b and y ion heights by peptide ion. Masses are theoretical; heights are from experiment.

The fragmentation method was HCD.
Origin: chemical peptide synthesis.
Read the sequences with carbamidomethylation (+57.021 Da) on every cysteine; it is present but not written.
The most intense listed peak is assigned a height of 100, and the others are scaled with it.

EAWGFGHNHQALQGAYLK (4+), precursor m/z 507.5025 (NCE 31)
1) 147.113 [49] y1
2) 201.087 [8] b2
3) 247.652 [2] y4++
4) 260.197 [38] y2
5) 340.192 [2] y6++
6) 423.260 [35] y3
7) 479.585 [2] y13+++
8) 494.297 [14] y4
9) 518.723 [32] b9++
10) 547.615 [19] y15+++
11) 551.319 [100] y5
12) 609.641 [5] y16+++
13) 618.271 [5] b11++
14) 621.833 [5] y11++
15) 674.813 [9] b12++
16) 679.377 [40] y6
17) 690.363 [3] y12++
18) 718.873 [16] y13++
19) 767.353 [2] b14++
20) 792.461 [17] y7
21) 820.918 [18] y15++
22) 863.499 [18] y8

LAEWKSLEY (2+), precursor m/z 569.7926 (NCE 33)
1) 182.081 [91] y1
2) 185.128 [100] b2
3) 311.124 [6] y2
4) 314.171 [26] b3
5) 424.208 [2] y3
6) 479.256 [2] b8++
7) 500.250 [8] b4
8) 511.240 [2] y4
9) 513.251 [16] y8++
10) 628.345 [4] b5
11) 639.335 [48] y5
12) 715.377 [19] b6
13) 825.414 [39] y6
14) 828.461 [6] b7
15) 954.457 [31] y7
16) 957.504 [10] b8
17) 1025.494 [24] y8

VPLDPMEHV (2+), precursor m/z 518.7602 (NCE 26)
1) 118.086 [2] y1
2) 197.128 [9] b2
3) 255.145 [6] y2
4) 306.644 [2] y5++
5) 310.213 [2] b3
6) 384.188 [1] y3
7) 425.239 [7] b4
8) 460.221 [8] b8++
9) 469.226 [100] y8++
10) 612.281 [22] y5
11) 727.308 [15] y6
12) 782.375 [4] b7
13) 840.392 [18] y7
14) 919.434 [1] b8
15) 937.445 [9] y8

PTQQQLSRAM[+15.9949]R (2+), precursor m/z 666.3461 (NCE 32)
1) 175.119 [100] y1
2) 199.108 [18] b2
3) 327.166 [26] b3
4) 393.191 [15] y3
5) 455.225 [25] b4
6) 505.773 [23] b9++
7) 567.296 [27] y9++
8) 579.290 [14] b10++
9) 583.283 [23] b5
10) 617.820 [30] y10++
11) 636.325 [34] y5
12) 696.367 [14] b6
13) 939.501 [27] b8
14) 1010.538 [11] b9
15) 1157.573 [37] b10

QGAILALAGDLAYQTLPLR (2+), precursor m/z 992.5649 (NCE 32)
1) 175.119 [6] y1
2) 186.087 [20] b2
3) 257.124 [65] b3
4) 370.208 [30] b4
5) 385.256 [39] y3
6) 554.330 [24] b6
7) 727.446 [9] y6
8) 890.509 [22] y7
9) 961.547 [15] y8
10) 1074.631 [31] y9
11) 1189.658 [15] y10
12) 1246.679 [87] y11
13) 1317.716 [100] y12
14) 1430.800 [52] y13
15) 1501.837 [58] y14
16) 1614.921 [33] y15

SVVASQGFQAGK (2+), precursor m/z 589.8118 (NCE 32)
1) 147.113 [4] y1
2) 187.108 [100] b2
3) 204.134 [14] y2
4) 275.171 [20] y3
5) 286.176 [49] b3
6) 357.213 [8] b4
7) 368.193 [4] y7++
8) 403.230 [13] y4
9) 411.709 [5] y8++
10) 444.245 [1] b5
11) 447.227 [1] y9++
12) 496.762 [3] y10++
13) 550.298 [10] y5
14) 607.320 [51] y6
15) 629.325 [1] b7
16) 735.378 [16] y7
17) 822.410 [78] y8
18) 893.448 [87] y9
19) 975.489 [3] b10
20) 992.516 [47] y10